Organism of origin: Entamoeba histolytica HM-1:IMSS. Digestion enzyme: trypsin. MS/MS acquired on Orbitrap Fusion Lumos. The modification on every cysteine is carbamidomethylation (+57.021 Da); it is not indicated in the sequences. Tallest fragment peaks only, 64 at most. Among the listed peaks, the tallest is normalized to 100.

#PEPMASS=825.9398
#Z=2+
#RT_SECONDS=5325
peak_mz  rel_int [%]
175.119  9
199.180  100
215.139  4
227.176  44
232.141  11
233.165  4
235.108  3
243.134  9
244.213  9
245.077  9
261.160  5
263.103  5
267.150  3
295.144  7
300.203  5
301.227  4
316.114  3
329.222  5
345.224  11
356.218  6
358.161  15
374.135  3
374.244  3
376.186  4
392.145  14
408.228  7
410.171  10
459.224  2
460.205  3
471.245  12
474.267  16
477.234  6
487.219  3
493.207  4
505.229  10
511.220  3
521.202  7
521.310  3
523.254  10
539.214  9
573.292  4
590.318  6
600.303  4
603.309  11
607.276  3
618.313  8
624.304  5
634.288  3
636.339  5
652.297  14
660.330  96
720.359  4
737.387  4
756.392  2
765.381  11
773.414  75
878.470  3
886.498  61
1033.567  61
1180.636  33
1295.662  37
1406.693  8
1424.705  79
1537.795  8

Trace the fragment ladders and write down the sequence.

The neutral mass is 1649.865 Da for the 2+ precursor at m/z 825.9398.

y ladder as read from the C-terminus, with water plus a proton (19.018) as the base:
y1 175.119: +156.101 = R
y2 232.141: +57.022 = G
y3 345.224: +113.083 = L/I
y4 474.267: +129.043 = E
y5 603.309: +129.042 = E
y6 660.330: +57.021 = G
y7 773.414: +113.084 = L/I
y8 886.498: +113.084 = L/I
y9 1033.567: +147.069 = F
y10 1180.636: +147.069 = F
y11 1295.662: +115.026 = D
y12 1424.705: +129.043 = E
y13 1537.795: +113.090 = L/I
Remaining mass between the last y ion and MH+: 113.08 = L/I

Start at 1.007 (a proton) and follow the b series from the N-terminus:
b2 227.176: +226.169 = a mass that would fit L/I + L/I
b3 356.218: +129.042 = E
b4 471.245: +115.027 = D
b5 618.313: +147.068 = F
b6 765.381: +147.068 = F
b7 878.470: +113.089 = L/I

The peptide that matches is IIEDFFLLGEELGR, with a calculated mass of 1649.866 Da. Caveat: nothing in these steps tells L from I.

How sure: near certain, 99%
Identified fragments: y1 = 175.119 | a2 = 199.180 | int IE-CO = 215.139 | b2 = 227.176 | y2 = 232.141 | int FL-CO = 233.165 | int DF-CO = 235.108 | int IE = 243.134 | int ED = 245.077 | int FL = 261.160 | int DF = 263.103 | int FF-CO = 267.150 | int FF = 295.144 | int GEE = 316.114 | y3 = 345.224 | b3 = 356.218 | int IED = 358.161 | int EDF-H2O = 374.135 | int FLL = 374.244 | int EDF = 392.145 | int FFL = 408.228 | int DFF = 410.171 | b4 = 471.245 | y4 = 474.267 | int IEDF = 505.229 | int FFLL = 521.310 | int DFFL = 523.254 | int EDFF = 539.214 | a5 = 590.318 | b5-H2O = 600.303 | y5 = 603.309 | b5 = 618.313 | y6 = 660.330 | a6 = 737.387 | y7-NH3 = 756.392 | b6 = 765.381 | y7 = 773.414 | b7 = 878.470 | y8 = 886.498 | y9 = 1033.567 | y10 = 1180.636 | y11 = 1295.662 | y12-H2O = 1406.693 | y12 = 1424.705 | y13 = 1537.795